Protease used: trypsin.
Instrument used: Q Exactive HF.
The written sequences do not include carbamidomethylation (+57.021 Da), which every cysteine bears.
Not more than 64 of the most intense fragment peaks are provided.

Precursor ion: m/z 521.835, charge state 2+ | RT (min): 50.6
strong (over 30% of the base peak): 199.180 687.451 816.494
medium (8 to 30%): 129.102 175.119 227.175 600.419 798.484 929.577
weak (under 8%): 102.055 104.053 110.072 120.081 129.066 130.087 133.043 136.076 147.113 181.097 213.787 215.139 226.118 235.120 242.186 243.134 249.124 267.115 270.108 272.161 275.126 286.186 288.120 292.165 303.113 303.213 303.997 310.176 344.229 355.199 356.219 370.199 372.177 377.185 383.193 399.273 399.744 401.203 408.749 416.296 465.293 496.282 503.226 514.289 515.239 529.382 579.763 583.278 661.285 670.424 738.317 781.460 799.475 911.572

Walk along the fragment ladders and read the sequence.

In neutral form, the 2+ precursor at m/z 521.835 has a mass of 1041.655 Da.

We read the y series from the C-terminus, starting from water plus a proton (19.018):
y1 175.119: +156.101 = R
y2 303.213: +128.094 = K
y3 416.296: +113.083 = L/I
y4 529.382: +113.086 = L/I
y5 600.419: +71.037 = A
y6 687.451: +87.032 = S
y7 816.494: +129.043 = E
y8 929.577: +113.083 = L/I
From the end of the y ladder to the whole peptide (MH+): 113.09 = L/I

The b series goes from the N-terminus, and its starting value is a proton (1.007):
b2 227.175: +226.168 = perhaps L/I + L/I
b3 356.219: +129.044 = E
b5 514.289: +158.070 = a gap that could be A + S, or G + T

Peptide matched to the spectrum: IIESALIKR, computed mass 1041.655 Da. The masses do not tell L from I, so that choice is not read from the ladders.

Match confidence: 99%
Fragment ions: 175.119 (y1), 303.213 (y2), 416.296 (y3), 529.382 (y4), 600.419 (y5), 687.451 (y6), 344.229 (y6++), 816.494 (y7), 408.749 (y7++), 929.577 (y8), 465.293 (y8++), 227.175 (b2), 356.219 (b3), 514.289 (b5), 286.186 (y2-NH3), 399.273 (y3-NH3), 670.424 (y6-NH3), 798.484 (y7-H2O), 399.744 (y7-H2O++), 911.572 (y8-H2O), 496.282 (b5-H2O), 199.180 (a2), 215.139 (int. IE-CO), 242.186 (int. IK), 243.134 (int. IE), 270.108 (int. ESA-H2O), 272.161 (int. SAL), 288.120 (int. ESA), 401.203 (int. IESA), 102.055 (imm(E))